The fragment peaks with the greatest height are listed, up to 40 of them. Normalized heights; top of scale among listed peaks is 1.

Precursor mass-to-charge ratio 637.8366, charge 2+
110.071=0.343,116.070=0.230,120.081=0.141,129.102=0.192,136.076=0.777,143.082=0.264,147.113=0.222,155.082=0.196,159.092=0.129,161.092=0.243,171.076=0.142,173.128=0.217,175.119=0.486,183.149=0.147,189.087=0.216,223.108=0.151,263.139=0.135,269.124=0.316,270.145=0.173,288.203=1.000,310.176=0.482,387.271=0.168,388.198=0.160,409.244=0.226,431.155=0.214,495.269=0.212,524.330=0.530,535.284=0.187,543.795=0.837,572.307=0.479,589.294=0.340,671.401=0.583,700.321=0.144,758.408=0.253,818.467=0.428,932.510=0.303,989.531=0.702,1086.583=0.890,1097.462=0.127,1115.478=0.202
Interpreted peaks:
175.119: y1 +R
288.203: y2 +L
387.271: y3 +V
524.330: y4 +H
671.401: y5 +F
818.467: y6 +F
932.510: y7 +N
989.531: y8 +G
495.269: y8++
1086.583: y9 +P
543.795: y9++
189.087: b2 +ST
535.284: y9-NH3++
171.076: b2-H2O
161.092: a2
155.082: int(PG)
269.124: int(PGN)
700.321: int(PGNFFH)
110.071: imm. H
120.081: imm. F
Match: STPGNFFHVLR
Certainty: 99%
Next best: -
Molecular formula: C59H87N17O15
Calculated monoisotopic mass: 1273.6568 Da
Precursor mass error: +1.5 ppm
Organism: Homo sapiens

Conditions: Sample: Homo sapiens. The sample: clinical group: histologically normal; time: adult; material: B cells; extract: basic reversed-phase peptide fractionation; method: basic reversed-phase fractionation, LTQ Orbitrap Elite; fraction: 01. The fragments were produced by HCD.